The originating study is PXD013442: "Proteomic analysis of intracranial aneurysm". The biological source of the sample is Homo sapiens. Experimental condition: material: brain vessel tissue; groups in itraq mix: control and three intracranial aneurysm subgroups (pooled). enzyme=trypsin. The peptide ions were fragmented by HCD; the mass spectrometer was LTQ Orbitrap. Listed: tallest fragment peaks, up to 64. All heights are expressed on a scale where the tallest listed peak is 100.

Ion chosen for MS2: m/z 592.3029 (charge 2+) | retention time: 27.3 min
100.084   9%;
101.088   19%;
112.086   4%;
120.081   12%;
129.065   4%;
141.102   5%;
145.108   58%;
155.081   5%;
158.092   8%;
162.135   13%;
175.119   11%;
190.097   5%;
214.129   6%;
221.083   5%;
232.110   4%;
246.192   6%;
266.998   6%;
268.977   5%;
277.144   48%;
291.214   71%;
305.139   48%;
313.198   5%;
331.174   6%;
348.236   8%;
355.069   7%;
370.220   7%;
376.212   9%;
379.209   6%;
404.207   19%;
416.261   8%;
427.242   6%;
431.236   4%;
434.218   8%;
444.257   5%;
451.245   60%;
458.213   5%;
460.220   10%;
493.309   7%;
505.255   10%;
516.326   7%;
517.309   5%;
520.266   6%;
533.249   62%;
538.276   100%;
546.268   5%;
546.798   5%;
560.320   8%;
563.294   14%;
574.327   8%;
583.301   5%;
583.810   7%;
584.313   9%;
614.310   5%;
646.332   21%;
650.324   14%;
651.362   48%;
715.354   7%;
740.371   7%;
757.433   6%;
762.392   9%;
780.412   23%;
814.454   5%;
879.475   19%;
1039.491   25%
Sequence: [+144.1021]-C[+57.0215]VEISC[+57.0215]K[+144.1021]
Match probability: 0.99
Modifications: an iTRAQ 4-plex tag on the N-terminus, carbamidomethylation on C1, carbamidomethylation on C6 and an iTRAQ 4-plex tag on K7; Precursor mass error: -5.7 ppm; Intensity explained: 65%; Cleavages seen: 6 of 6; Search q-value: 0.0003
Ions assigned:
100.084   9% = none;
101.088   19% = none;
112.086   4% = none;
120.081   12% = none;
129.065   4% = none;
141.102   5% = none;
145.108   58% = cleaved tag;
155.081   5% = none;
158.092   8% = none;
162.135   13% = none;
175.119   11% = none;
190.097   5% = none;
214.129   6% = none;
221.083   5% = none;
232.110   4% = none;
246.192   6% = none;
266.998   6% = none;
268.977   5% = none;
277.144   48% = a1;
291.214   71% = y1;
305.139   48% = b1;
313.198   5% = none;
331.174   6% = none;
348.236   8% = none;
355.069   7% = none;
370.220   7% = none;
376.212   9% = a2;
379.209   6% = none;
404.207   19% = b2;
416.261   8% = none;
427.242   6% = none;
431.236   4% = y6-18^2+;
434.218   8% = y2-17;
444.257   5% = none;
451.245   60% = y2;
458.213   5% = none;
460.220   10% = none;
493.309   7% = none;
505.255   10% = a3;
516.326   7% = none;
517.309   5% = none;
520.266   6% = y3-18;
533.249   62% = b3;
538.276   100% = y3;
546.268   5% = none;
546.798   5% = none;
560.320   8% = none;
563.294   14% = none;
574.327   8% = none;
583.301   5% = precursor-18^2+;
583.810   7% = none;
584.313   9% = none;
614.310   5% = none;
646.332   21% = b4;
650.324   14% = none;
651.362   48% = y4;
715.354   7% = b5-18;
740.371   7% = none;
757.433   6% = none;
762.392   9% = y5-18;
780.412   23% = y5;
814.454   5% = none;
879.475   19% = y6;
1039.491   25% = none